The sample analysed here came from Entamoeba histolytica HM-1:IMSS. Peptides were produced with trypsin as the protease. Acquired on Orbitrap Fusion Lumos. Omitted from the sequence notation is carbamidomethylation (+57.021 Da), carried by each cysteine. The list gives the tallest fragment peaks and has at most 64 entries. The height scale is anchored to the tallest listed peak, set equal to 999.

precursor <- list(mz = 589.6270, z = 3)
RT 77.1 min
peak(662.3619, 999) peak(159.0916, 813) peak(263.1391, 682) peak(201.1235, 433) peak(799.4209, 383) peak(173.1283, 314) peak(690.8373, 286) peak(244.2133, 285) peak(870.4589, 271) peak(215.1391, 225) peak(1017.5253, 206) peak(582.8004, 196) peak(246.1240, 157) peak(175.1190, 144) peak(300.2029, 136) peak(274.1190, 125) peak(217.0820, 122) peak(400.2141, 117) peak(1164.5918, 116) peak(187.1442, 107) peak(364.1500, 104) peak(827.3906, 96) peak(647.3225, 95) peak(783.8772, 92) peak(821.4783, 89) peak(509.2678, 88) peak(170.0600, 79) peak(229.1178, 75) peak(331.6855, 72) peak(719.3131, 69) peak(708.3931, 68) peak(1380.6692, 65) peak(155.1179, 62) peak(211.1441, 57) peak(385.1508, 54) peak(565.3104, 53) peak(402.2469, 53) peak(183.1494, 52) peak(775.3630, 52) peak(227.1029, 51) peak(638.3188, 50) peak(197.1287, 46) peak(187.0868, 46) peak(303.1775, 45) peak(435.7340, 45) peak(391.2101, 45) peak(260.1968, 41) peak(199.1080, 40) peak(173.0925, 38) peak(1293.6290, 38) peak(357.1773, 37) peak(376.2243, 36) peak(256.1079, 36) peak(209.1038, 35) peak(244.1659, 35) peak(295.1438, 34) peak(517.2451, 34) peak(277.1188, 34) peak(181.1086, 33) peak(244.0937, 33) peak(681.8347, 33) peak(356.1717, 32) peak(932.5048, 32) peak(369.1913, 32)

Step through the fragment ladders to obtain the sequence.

A neutral mass of 1765.859 Da follows from the precursor at m/z 589.6270 with charge 3+.

Beginning at water plus a proton (19.018), read the y ions from the C-terminus:
y1 175.1190: +156.1012 = R
y2 303.1775: +128.0585 = Q
y3 402.2469: +99.0694 = V
y4 565.3104: +163.0635 = Y
y5 662.3619: +97.0515 = P
y6 799.4209: +137.0590 = H
y7 870.4589: +71.0380 = A
y8 1017.5253: +147.0664 = F
y9 1164.5918: +147.0665 = F
y10 1293.6290: +129.0372 = E
y11 1380.6692: +87.0402 = S
Between the last y ion and the whole peptide (MH+): 386.20 = residues left unassigned

Sequence with mass gaps: {386.20}SEFFAHPYVQR.

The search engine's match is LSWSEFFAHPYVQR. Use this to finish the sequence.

- LSW: calculated 386.195, observed 386.20
Its calculated mass is 1765.858 Da, and the precursor gives 1765.859.

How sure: 0.99
Annotation:
* 175.1190 = y1
* 303.1775 = y2
* 402.2469 = y3
* 565.3104 = y4
* 662.3619 = y5
* 331.6855 = y5²⁺
* 799.4209 = y6
* 400.2141 = y6²⁺
* 870.4589 = y7
* 435.7340 = y7²⁺
* 1017.5253 = y8
* 509.2678 = y8²⁺
* 1164.5918 = y9
* 582.8004 = y9²⁺
* 1293.6290 = y10
* 647.3225 = y10²⁺
* 1380.6692 = y11
* 690.8373 = y11²⁺
* 783.8772 = y12²⁺
* 827.3906 = y13²⁺
* 201.1235 = b2
* 638.3188 = y10-H2O²⁺
* 681.8347 = y11-H2O²⁺
* 775.3630 = y12-NH3²⁺
* 369.1913 = b3-H2O
* 173.1283 = a2
* 181.1086 = int(AH-CO)
* 209.1038 = int(AH)
* 217.0820 = int(SE)
* 246.1240 = int(SW-CO)
* 256.1079 = int(SW-H2O)
* 263.1391 = int(YV)
* 274.1190 = int(SW)
* 277.1188 = int(EF)
* 295.1438 = int(FF)
* 356.1717 = int(FAH)
* 364.1500 = int(SEF)
* 159.0916 = imm(W)